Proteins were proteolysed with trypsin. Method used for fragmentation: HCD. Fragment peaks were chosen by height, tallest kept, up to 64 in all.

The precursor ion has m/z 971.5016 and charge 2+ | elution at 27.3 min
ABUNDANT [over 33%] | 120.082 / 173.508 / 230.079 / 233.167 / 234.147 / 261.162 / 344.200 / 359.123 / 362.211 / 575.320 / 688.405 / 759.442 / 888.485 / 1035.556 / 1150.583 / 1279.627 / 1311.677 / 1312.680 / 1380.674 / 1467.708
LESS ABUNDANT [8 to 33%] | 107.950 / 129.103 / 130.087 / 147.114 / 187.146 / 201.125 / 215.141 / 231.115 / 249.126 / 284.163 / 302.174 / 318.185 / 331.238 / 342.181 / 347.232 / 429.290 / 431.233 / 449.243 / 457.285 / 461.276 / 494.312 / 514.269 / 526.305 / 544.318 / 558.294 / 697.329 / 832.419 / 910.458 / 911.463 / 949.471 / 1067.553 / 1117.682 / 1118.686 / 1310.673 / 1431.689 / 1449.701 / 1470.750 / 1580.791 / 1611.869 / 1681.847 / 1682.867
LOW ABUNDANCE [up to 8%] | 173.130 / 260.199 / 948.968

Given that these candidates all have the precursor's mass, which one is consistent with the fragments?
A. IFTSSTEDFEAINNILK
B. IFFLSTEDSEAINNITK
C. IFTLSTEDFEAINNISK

Answer: C
Matches (b and y ions) = 7 for A, 4 for B and 17 for C.

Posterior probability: 99%
Interpreted peaks:
* 362.211 = b3
* 1467.708 = y13
* 344.200 = b3-18
* 261.162 = b2
* 575.320 = y5
* 233.167 = a2
* 1380.674 = y12
* 759.442 = y7
* 1150.583 = y10
* 234.147 = y2
* 1279.627 = y11
* 688.405 = y6
* 888.485 = y8
* 120.082 = Imm-F
* 1035.556 = y9
* 147.114 = y1
* 187.146 = internal TL-28
* 457.285 = b4-18
* 1580.791 = y14
* 461.276 = y4
* 215.141 = internal TL
* 1681.847 = y15
* 249.126 = internal FT
* 129.103 = y1-18
* 231.115 = internal FT-18
* 347.232 = y3
* 1449.701 = y13-18
* 302.174 = internal TLS
* 342.181 = internal INN
* 130.087 = y1-17
* 201.125 = internal LS
* 284.163 = internal TLS-18
* 449.243 = internal FTLS
* 558.294 = y5-17
* 832.419 = y15-18^2
* 544.318 = b5-18
* 173.130 = internal LS-28